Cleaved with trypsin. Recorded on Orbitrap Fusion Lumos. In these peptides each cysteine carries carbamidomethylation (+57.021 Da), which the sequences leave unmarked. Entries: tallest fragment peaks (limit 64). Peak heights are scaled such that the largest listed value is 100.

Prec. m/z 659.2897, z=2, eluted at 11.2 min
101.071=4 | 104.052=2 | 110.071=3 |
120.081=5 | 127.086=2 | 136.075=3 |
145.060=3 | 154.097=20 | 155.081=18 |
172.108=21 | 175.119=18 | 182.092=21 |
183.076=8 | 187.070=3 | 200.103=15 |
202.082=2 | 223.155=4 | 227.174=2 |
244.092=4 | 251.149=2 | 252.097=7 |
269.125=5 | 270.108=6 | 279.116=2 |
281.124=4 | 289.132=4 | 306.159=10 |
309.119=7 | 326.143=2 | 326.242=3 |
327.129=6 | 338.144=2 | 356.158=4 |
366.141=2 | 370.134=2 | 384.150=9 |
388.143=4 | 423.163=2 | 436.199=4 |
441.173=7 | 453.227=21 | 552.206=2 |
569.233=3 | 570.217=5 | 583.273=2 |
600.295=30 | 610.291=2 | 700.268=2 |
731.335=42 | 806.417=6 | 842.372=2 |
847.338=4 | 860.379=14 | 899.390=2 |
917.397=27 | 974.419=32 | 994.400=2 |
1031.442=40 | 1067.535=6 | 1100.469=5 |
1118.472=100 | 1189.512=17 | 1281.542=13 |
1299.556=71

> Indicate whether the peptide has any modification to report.
No reportable modification.

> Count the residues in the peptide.
Its length is 12 residues.

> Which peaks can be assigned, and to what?
101.071 a(1), 104.052 immonium M, 120.081 immonium F, 145.060 internal SG, 172.108 a(2), 175.119 y(1), 182.092 b(2)-H2O, 183.076 b(2)-NH3, 187.070 internal GE, 200.103 b(2), 202.082 internal SGG, 244.092 internal GGE, 269.125 b(3)-H2O, 270.108 b(3)-NH3, 279.116 internal MF, 289.132 y(2)-NH3, 306.159 y(2), 326.143 b(4)-H2O, 327.129 b(4)-NH3, 384.150 b(5)-NH3, 436.199 y(3)-NH3, 441.173 b(6)-NH3, 453.227 y(3), 569.233 b(7)-H2O, 570.217 b(7)-NH3, 583.273 y(4)-NH3, 600.295 y(4), 700.268 b(8)-H2O, 731.335 y(5), 842.372 y(6)-H2O, 847.338 b(9)-H2O, 860.379 y(6), 899.390 y(7)-H2O, 917.397 y(7), 974.419 y(8), 994.400 b(10)-H2O, 1031.442 y(9), 1100.469 y(10)-H2O, 1118.472 y(10), 1189.512 y(11)

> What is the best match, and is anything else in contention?
1. QASGGGEMFFMR (99%)

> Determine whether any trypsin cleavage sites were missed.
Count: 0.